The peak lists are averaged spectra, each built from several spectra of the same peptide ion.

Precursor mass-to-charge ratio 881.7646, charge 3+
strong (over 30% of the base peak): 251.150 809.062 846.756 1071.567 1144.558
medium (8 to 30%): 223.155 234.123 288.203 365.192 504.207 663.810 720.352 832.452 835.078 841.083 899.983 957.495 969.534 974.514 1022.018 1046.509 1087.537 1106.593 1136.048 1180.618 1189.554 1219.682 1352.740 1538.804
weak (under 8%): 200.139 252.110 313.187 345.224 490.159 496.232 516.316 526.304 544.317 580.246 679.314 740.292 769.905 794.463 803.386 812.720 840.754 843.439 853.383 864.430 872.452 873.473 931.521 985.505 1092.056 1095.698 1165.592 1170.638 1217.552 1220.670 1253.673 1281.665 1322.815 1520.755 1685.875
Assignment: LHNMEDLFGEVM[Carbamidomethyl]VPTEEVVEIR
ID confidence: 90%
Alternatives: LHNMEDLFGE[Carbamidomethyl]VMVPTEEVVEIR [5%]
Localization is not certain.
Mods: carbamidomethylation on M12; Monoisotopic mass: 2642.2720 Da; Explained intensity: 34%; From protein: Transcription termination/antitermination protein NusG (nusG, P0AFG0); Position in protein: 32-53
Ions assigned for the first candidate: 288.203 = y2; 516.316 = y4; 873.473 = y7; 974.514 = y8; 1071.567 = y9; 1170.638 = y10; 251.150 = b2; 365.192 = b3; 496.232 = b4; 853.383 = b7; 957.495 = y8-NH3; 223.155 = a2; 490.159 = int(NMED)

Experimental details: In terms of species, the sample is from Escherichia coli. The method of fragmentation was HCD.